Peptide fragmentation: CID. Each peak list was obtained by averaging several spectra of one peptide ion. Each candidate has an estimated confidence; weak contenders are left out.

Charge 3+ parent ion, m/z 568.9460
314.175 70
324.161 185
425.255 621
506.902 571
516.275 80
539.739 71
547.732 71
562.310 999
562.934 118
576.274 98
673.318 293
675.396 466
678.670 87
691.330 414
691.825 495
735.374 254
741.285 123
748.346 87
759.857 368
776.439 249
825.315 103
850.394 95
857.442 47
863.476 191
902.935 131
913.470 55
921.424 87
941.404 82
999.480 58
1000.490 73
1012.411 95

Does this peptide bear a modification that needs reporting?
Yes. Modification entry: carbamidomethylation on C4.

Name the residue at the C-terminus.
Arginine, i.e. R.

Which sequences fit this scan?
SVHC[Carbamidomethyl]EQTSTIHLHR
Confidence: 99%

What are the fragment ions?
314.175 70 unknown
324.161 185 b3
425.255 621 y3
506.902 571 y12+++
516.275 80 unknown
539.739 71 unknown
547.732 71 unknown
562.310 999 y4
562.934 118 p-H2O+++
576.274 98 unknown
673.318 293 unknown
675.396 466 y5
678.670 87 unknown
691.330 414 y11++
691.825 495 y11++ isotope
735.374 254 unknown
741.285 123 b6
748.346 87 unknown
759.857 368 y12++
776.439 249 y6
825.315 103 b7-NH3
850.394 95 unknown
857.442 47 unknown
863.476 191 y7
902.935 131 unknown
913.470 55 unknown
921.424 87 unknown
941.404 82 unknown
999.480 58 unknown
1000.490 73 unknown
1012.411 95 b9-H2O